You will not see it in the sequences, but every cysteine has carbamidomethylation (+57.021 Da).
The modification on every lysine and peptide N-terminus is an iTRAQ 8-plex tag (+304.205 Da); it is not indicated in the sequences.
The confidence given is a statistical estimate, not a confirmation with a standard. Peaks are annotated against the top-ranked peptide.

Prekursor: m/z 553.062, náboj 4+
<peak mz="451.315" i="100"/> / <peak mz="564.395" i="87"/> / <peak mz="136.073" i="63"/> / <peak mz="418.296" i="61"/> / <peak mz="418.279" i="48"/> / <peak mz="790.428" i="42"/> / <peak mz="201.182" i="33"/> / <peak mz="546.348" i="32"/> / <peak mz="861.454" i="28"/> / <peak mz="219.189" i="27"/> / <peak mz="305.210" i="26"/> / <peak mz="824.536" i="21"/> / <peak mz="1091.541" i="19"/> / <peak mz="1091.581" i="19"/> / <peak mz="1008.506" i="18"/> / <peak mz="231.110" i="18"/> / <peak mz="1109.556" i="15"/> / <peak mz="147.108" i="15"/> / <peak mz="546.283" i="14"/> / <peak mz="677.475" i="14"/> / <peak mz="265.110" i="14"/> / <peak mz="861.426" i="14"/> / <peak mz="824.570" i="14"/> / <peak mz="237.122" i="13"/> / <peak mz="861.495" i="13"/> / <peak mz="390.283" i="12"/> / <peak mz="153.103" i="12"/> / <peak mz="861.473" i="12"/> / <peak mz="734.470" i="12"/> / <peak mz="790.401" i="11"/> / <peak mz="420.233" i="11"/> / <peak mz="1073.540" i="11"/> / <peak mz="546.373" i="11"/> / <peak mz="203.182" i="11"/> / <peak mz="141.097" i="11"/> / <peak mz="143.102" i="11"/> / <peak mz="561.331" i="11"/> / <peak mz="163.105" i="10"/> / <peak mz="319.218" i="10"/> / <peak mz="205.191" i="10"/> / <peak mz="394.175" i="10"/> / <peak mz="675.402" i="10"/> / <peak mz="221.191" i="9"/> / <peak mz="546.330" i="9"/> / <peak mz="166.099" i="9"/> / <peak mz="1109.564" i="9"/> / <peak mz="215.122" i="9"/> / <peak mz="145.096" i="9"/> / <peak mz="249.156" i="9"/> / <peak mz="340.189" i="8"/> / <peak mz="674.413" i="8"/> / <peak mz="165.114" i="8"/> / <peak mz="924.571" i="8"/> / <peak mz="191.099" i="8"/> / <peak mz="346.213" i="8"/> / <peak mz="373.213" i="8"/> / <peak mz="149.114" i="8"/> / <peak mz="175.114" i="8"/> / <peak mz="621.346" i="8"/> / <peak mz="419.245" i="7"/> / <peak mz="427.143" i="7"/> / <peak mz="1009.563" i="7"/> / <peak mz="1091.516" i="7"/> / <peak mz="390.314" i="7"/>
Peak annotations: 136.073 [imm Y], 305.210 [cleaved tag], 390.314 [a1], 418.296 [b1], 451.315 [y1], 546.348 [b2], 564.395 [y2], 675.402 [b3], 677.475 [y3], 790.428 [b4], 824.570 [y4], 861.454 [b5], 1008.506 [b6], 1091.581 [b7-H2O], 1109.564 [b7]
Candidate: LQEDAFTYIFILK
Confidence: almost certain, 99%
Runners-up: none
Chemical formula: C92[13C]14H165N21[15N]2O27; Calculated mass: 2208.2656 Da; Cleavages seen: 11 of 12; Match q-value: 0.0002; Precursor neutral mass: 2208.219 Da

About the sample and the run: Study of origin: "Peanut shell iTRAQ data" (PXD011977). In terms of species, the sample is from Arachis hypogaea. Conditions of this sample: run type: fraction series; material: shell; extract: high-pH reversed-phase peptide fraction; itraq channels: mixed treatment conditions. Proteins were digested with trypsin. Mass spectrometer used: TripleTOF 5600.